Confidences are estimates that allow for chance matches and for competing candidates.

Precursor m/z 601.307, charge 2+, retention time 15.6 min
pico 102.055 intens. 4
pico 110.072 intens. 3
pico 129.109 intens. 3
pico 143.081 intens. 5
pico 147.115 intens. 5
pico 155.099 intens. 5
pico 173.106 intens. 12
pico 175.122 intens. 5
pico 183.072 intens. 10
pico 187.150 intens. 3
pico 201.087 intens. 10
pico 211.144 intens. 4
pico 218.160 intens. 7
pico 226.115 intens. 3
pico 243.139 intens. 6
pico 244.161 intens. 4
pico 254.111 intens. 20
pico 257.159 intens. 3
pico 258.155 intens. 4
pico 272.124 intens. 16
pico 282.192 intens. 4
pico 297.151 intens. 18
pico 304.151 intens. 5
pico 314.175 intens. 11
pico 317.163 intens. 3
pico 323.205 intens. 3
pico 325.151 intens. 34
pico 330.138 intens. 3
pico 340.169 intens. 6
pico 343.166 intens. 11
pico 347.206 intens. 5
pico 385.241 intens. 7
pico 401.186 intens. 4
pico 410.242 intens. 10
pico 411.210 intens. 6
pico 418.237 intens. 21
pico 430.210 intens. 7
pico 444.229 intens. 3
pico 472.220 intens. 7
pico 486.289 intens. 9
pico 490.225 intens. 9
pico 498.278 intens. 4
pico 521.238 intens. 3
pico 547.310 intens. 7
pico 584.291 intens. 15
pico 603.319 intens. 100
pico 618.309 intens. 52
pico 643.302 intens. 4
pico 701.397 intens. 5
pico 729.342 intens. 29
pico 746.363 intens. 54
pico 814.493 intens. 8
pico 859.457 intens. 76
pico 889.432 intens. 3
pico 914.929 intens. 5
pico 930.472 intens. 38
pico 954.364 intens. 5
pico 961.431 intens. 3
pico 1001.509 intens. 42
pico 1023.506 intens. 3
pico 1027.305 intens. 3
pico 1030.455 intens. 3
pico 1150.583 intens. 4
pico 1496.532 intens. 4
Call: EAAALQAEAEAK - 0.99
Modifications: none
Formula: C50H84N14O20
Theoretical neutral mass: 1200.5986 Da
Cleavages seen: 8 of 11
Stretches of unproven order: E1-A2, A7-E8, E10-A11
Assignments: [(102.055, "a1"), (143.081, "AA internal"), (147.115, "y1"), (183.072, "b2-H2O"), (201.087, "b2"), (254.111, "b3-H2O"), (272.124, "b3"), (325.151, "b4-H2O"), (343.166, "b4"), (347.206, "y3"), (418.237, "y4"), (584.291, "b6"), (618.309, "y6"), (729.342, "y7-NH3"), (746.363, "y7"), (859.457, "y8"), (930.472, "y9"), (1001.509, "y10")]

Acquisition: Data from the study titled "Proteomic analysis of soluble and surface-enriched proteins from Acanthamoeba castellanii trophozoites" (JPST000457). The enzyme used for digestion was trypsin.